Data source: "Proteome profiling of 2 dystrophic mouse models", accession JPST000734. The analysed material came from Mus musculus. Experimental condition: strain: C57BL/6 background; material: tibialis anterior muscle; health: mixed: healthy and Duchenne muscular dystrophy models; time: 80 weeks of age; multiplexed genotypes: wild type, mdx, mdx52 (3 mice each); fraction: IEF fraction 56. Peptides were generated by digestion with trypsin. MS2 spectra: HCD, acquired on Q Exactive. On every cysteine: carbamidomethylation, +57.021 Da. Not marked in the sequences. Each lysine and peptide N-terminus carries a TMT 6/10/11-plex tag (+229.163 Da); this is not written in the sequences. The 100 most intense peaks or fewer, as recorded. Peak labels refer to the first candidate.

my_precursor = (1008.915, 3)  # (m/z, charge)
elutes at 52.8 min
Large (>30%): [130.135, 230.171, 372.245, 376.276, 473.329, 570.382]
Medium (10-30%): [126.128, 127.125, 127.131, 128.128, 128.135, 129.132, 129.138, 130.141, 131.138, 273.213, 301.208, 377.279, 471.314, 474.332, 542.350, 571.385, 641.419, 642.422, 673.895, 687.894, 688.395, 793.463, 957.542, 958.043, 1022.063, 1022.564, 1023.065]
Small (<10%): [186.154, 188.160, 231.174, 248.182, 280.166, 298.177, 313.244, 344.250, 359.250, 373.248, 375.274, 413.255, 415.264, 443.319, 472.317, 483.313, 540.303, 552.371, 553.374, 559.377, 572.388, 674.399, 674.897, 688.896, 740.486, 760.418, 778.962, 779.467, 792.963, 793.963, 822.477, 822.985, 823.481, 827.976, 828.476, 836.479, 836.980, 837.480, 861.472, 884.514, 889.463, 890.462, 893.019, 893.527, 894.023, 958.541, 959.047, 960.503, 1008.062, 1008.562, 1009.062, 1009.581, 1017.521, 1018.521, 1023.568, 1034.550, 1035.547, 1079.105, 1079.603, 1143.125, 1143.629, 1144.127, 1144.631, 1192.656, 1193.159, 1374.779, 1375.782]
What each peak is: 126.128 [reporter ion] | 127.125 [reporter ion] | 127.131 [reporter ion] | 128.128 [reporter ion] | 128.135 [reporter ion] | 129.132 [reporter ion] | 129.138 [reporter ion] | 130.135 [reporter ion] | 130.141 [reporter ion] | 131.138 [reporter ion] | 230.171 [intact tag] | 231.174 [intact tag isotope] | 273.213 [a1] | 280.166 [internal PLS-H2O] | 298.177 [internal PLS] | 301.208 [b1] | 344.250 [a2] | 359.250 [y1-NH3] | 372.245 [b2] | 373.248 [b2 isotope] | 376.276 [y1] | 377.279 [y1 isotope] | 443.319 [a3] | 471.314 [b3] | 472.317 [b3 isotope] | 473.329 [y2] | 474.332 [y2 isotope] | 540.303 [internal PLSIE] | 542.350 [b4] | 552.371 [y3-H2O] | 553.374 [y3-H2O isotope] | 570.382 [y3] | 571.385 [y3 isotope] | 572.388 [y3 2nd isotope] | 641.419 [y4] | 642.422 [y4 isotope] | 687.894 [b9 2+] | 688.395 [b9 2+ isotope] | 688.896 [b9 2+ 2nd isotope] | 740.486 [y5] | 760.418 [b5] | 792.963 [b11 2+] | 793.463 [b11 2+ isotope] | 793.963 [b11 2+ 2nd isotope] | 836.479 [b12 2+] | 836.980 [b12 2+ isotope] | 837.480 [b12 2+ 2nd isotope] | 861.472 [a6] | 884.514 [b13-NH3 2+] | 889.463 [b6] | 890.462 [b6 isotope] | 893.019 [b13 2+] | 893.527 [b13 2+ isotope] | 894.023 [b13 2+ 2nd isotope] | 957.542 [b14 2+] | 958.043 [b14 2+ isotope] | 958.541 [b14 2+ 2nd isotope] | 959.047 [b14 2+ 3rd isotope] | 960.503 [b7] | 1017.521 [b8] | 1018.521 [b8 isotope] | 1022.063 [b15 2+] | 1022.564 [b15 2+ isotope] | 1023.065 [b15 2+ 2nd isotope] | 1023.568 [b15 2+ 3rd isotope] | 1143.125 [b17 2+] | 1143.629 [b17 2+ isotope] | 1144.127 [b17 2+ 2nd isotope] | 1144.631 [b17 2+ 3rd isotope] | 1192.656 [b18 2+] | 1193.159 [b18 2+ isotope] | 1374.779 [b9] | 1375.782 [b9 isotope]
Match: AAVAW[+31.9898]EAGKPLSIEEIEVAPPK - 90%
Formula: C130[13C]12H229N28[15N]3O40; Source protein: Alcohol dehydrogenase class-3 (Adh5, P28474); Location: 10-31; Taxon: Mus musculus